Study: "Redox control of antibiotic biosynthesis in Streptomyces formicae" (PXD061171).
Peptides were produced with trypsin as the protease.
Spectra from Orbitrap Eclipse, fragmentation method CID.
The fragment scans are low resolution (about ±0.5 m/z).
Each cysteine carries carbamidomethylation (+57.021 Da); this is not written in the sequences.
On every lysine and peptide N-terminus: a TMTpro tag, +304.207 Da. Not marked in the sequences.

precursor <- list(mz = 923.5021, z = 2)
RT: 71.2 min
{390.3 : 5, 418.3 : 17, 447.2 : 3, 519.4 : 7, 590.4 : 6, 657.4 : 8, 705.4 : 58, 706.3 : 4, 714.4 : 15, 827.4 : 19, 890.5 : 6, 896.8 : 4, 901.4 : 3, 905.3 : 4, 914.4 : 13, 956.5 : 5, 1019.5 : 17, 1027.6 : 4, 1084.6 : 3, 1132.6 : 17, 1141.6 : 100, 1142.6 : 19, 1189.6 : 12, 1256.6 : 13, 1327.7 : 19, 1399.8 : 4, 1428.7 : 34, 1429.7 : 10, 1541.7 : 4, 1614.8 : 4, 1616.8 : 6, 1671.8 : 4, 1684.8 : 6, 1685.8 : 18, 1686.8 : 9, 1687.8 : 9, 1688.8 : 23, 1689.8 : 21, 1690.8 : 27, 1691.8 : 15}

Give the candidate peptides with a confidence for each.
LTADGGAELGPLSGAGR (prob. 99%)

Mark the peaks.
390.3 a1, 418.3 b1, 447.2 y5, 519.4 b2, 590.4 b3, 657.4 y7, 705.4 b4, 706.3 b4 M+1, 714.4 y8, 827.4 y9, 890.5 b7, 914.4 parent-H2O^2, 956.5 y10, 1019.5 b8, 1027.6 y11, 1084.6 y12, 1132.6 b9, 1141.6 y13, 1142.6 y13 M+1, 1189.6 b10, 1256.6 y14, 1327.7 y15, 1399.8 b12, 1428.7 y16, 1429.7 y16 M+1, 1614.8 b15, 1671.8 b16

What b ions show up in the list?
b1, b2, b3, b4, b7, b8, b9, b10, b12, b15 and b16.

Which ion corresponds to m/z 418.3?
The peak at m/z 418.3 is b1: the first residue (L), charge 1+.

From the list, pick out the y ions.
y5, y7, y8, y9, y10, y11, y12, y13, y14, y15 and y16.

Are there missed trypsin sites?
Missed sites: 0.